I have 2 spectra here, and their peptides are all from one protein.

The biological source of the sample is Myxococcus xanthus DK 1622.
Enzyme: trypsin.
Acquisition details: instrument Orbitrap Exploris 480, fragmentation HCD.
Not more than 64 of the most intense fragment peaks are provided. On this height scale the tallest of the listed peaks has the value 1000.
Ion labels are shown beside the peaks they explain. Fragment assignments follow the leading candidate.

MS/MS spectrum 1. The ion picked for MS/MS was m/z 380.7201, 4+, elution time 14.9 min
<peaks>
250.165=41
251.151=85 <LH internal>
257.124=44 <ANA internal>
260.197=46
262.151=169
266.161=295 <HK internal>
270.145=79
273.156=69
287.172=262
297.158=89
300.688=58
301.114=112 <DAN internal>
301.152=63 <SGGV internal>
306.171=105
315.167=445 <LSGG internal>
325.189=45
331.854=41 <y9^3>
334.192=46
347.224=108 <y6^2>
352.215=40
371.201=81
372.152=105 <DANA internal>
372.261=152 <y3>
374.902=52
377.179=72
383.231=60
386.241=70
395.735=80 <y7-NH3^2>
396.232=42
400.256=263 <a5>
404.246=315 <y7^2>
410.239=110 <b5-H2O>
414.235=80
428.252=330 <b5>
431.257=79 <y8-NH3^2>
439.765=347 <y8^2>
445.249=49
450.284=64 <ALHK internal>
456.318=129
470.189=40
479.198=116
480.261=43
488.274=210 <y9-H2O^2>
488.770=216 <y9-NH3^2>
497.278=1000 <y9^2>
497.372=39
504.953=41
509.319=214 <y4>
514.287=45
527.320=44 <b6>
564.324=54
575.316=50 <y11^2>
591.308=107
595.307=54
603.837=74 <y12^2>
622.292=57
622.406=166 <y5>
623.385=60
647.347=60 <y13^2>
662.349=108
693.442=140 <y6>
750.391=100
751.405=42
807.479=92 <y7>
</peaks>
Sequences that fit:
- ILSGGVDANALHKPK	99%

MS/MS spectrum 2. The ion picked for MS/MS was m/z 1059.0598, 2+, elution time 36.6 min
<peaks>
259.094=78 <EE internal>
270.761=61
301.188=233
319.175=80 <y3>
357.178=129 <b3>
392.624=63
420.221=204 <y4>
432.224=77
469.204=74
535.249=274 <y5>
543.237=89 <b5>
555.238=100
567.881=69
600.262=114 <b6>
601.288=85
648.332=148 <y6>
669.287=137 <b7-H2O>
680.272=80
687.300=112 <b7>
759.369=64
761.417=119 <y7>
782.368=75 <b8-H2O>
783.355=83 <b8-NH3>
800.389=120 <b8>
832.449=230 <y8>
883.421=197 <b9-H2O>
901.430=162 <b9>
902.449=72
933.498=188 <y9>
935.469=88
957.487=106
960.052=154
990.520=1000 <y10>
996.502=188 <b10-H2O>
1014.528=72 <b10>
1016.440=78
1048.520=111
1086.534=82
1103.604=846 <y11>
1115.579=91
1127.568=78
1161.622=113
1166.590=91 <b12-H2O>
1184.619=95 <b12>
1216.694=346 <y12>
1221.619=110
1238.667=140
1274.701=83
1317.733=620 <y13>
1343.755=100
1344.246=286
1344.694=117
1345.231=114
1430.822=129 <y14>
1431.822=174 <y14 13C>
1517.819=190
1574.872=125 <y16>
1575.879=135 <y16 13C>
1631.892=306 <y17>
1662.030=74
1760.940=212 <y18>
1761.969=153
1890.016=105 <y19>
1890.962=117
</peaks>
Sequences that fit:
- NIEEGGSLTIIGTALIDTGSR	99%

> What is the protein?
Transcription termination factor Rho (rho, Q1D0P8).

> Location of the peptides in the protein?
ILSGGVDANALHKPK (286-300), NIEEGGSLTIIGTALIDTGSR (308-328).

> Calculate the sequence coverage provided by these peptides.
That is 36 of 420 residues, so 9%.